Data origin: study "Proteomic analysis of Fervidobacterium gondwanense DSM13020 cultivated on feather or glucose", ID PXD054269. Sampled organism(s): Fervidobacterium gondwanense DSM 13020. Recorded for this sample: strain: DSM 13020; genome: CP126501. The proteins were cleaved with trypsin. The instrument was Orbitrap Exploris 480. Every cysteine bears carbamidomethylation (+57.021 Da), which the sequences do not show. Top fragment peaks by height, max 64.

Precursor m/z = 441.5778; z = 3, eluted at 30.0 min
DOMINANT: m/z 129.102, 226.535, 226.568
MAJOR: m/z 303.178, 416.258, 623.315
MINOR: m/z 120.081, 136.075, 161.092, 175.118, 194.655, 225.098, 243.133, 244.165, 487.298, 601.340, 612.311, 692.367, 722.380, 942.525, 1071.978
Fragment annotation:
y1 175.118
y2 303.178
y3 416.258
y4 487.298
y5 601.340
y8 942.525
b6 623.315
b7 722.380
a2 129.102
int SH 225.098
int LE 243.133
Candidate peptides: {"GVSHLEVNAIQR": "99%"}
Precursor mass error: +1.0 ppm | Intensity explained: 54% | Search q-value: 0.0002 | Protein: Trehalose synthase (ADP-glucose) (SAMN02745226_00050, A0A1M7RRU2) | Protein positions: 293-304 | Precursor neutral mass: 1321.712 Da